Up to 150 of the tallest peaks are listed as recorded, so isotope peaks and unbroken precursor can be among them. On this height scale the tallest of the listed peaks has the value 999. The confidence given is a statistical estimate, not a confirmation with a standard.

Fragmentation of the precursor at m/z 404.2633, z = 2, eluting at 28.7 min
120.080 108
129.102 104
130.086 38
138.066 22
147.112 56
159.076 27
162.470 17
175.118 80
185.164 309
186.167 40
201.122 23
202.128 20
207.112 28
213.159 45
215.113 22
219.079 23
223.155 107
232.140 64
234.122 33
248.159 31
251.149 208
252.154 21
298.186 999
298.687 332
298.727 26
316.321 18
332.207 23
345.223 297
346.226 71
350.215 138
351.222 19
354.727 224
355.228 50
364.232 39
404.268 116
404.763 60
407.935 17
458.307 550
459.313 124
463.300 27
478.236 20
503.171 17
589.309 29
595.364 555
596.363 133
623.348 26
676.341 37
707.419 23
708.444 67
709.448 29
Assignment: VLHLLGR
Conf.: 0.99
Formula: C37H66N12O8; Matched intensity: 83%; Protein match: Probable coatomer subunit gamma (copg-1, Q22498); Residues: 450-456; Order not shown by the fragments: none
Labelled peaks: 298.186 [y5++] | 595.364 [y5] | 458.307 [y4] | 298.687 [y5++ M+1] | 185.164 [a2] | 345.223 [y3] | 354.727 [y6++] | 251.149 [internal-LH] | 350.215 [b3] | 596.363 [y5 M+1] | 459.313 [y4 M+1] | 223.155 [internal-LH-CO] | 175.118 [y1] | 346.226 [y3 M+1] | 708.444 [y6] | 232.140 [y2] | 355.228 [y6++ M+1] | 213.159 [b2] | 186.167 [a2 M+1] | 364.232 [internal-LHL] | 709.448 [y6 M+1] | 463.300 [b4] | 332.207 [b3-H2O] | 215.113 [y2-NH3] | 252.154 [internal-LH M+1] | 351.222 [b3 M+1]

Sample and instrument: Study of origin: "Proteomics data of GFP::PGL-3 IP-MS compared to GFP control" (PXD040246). The sample was sourced from Caenorhabditis elegans. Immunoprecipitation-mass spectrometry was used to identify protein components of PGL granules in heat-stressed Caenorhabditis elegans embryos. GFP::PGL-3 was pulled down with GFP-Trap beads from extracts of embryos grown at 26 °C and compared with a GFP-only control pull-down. Conditions of this sample: material: embryos; treatment: heat stress (26 °C); extract: GFP-Trap immunoprecipitation. The digestion used trypsin. The instrument was Orbitrap Exploris 480, and the fragmentation method was HCD.